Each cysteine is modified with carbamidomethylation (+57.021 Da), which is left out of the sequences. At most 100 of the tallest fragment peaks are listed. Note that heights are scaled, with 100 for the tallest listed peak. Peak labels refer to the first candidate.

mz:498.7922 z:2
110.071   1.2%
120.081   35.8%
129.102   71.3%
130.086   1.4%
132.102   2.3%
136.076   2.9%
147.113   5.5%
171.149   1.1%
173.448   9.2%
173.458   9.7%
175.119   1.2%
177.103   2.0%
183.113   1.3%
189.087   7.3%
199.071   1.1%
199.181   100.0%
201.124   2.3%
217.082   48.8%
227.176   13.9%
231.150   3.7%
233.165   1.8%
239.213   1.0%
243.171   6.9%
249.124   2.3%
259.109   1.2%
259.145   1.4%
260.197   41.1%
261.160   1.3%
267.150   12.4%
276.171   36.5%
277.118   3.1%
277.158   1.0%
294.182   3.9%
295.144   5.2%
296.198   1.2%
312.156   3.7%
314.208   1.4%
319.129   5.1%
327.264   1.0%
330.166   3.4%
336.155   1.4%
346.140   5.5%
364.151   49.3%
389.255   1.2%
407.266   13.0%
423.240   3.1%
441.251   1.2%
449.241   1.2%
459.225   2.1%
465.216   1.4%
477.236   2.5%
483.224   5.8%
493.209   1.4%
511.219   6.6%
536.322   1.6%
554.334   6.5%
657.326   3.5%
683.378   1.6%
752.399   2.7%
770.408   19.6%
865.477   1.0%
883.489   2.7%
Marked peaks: Imm-F (120.08); y1 (132.10); internal IS-H2O (183.11); internal SE-CO (189.09); internal SE-H2O (199.07); a2 (199.18); internal IS (201.12); internal SE (217.08); b2 (227.18); y2-NH3 (243.17); internal EF-CO (249.12); internal EF-H2O (259.11); y2 (260.20); internal FF-CO (267.15); internal FK (276.17); internal EF (277.12); internal FF (295.14); b3-H2O (296.20); internal ISE-H2O (312.16); b3 (314.21); internal ISE (330.17); internal SEF-H2O (346.14); internal SEF (364.15); y3-H2O (389.26); y3 (407.27); internal FFK (423.24); internal ISEF (477.24); internal SEFF (511.22); y4-H2O (536.32); y4 (554.33); y5 (683.38); y6-H2O (752.40); y6 (770.41); b7 (865.48); y7 (883.49)
Proposed sequence: LISEFFKI
Confidence: firm
Error: +0.7 ppm; Explained intensity: 76%; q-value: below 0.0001; Protein match: M18 family aminopeptidase (HMPREF0397_1392, D5RDV7); Residues: 422-429; Organism: Fusobacterium nucleatum; Observed mass: 995.570 Da

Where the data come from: The sample is from Fusobacterium nucleatum subsp. nucleatum ATCC 23726. Experimental condition: strain: ATCC 23726; material: cells; genome: NZ_CP028109.1. Enzyme: trypsin. Fragmentation was carried out by HCD, with Orbitrap Fusion as the instrument.